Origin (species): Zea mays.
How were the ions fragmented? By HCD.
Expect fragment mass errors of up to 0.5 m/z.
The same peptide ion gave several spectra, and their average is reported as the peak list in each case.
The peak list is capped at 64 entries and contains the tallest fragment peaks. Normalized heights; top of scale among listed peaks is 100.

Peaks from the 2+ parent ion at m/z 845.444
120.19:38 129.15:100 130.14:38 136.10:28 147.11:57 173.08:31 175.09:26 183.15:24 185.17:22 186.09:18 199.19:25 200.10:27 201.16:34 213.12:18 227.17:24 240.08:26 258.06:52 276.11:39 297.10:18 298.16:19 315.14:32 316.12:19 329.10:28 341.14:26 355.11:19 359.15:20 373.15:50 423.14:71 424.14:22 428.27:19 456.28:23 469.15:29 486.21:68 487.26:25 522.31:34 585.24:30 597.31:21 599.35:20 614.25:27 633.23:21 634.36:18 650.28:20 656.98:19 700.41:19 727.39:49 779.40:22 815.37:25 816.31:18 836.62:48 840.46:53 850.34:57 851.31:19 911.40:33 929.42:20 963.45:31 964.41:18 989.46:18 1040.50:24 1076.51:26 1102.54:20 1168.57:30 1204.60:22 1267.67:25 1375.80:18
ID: KADGNGALIAEQVFEK
Confidence: 0.99
Lower-ranked matches: none close
Elemental formula: C74H120N20O25
Explained intensity: 63%
Backbone bonds with an ion: 12 of 15
Order taken from the database: K1-A2, G4-N5, G6-A7
Ion assignments: y1 +K = 147.11, y2 +E = 276.11, y3 +F = 423.14, y4 +V = 522.31, y5 +Q = 650.28, y6 +E = 779.40, y7 +A = 850.34, y8 +I = 963.45, y9 +L = 1076.51, y11 +GA = 1204.60, y13 +GN = 1375.80, b2 +KA = 200.10, b3 +D = 315.14, b5 +GN = 486.21, b7 +GA = 614.25, b8 +L = 727.39, b9 +I = 840.46, b10 +A = 911.40, b10²⁺ = 456.28, b11 +E = 1040.50, b12 +Q = 1168.57, b13 +V = 1267.67, y1-H2O = 129.15, y5-NH3 = 633.23, b2-NH3 = 183.15, b3-H2O = 297.10, b3-NH3 = 298.16, b4-NH3 = 355.11, b5-NH3 = 469.15, b7-NH3 = 597.31, precursor-H2O²⁺ = 836.62, imm(F) = 120.19, y3 iso1 = 424.14, b5 iso1 = 487.26, y7 iso1 = 851.31, y8 iso1 = 964.41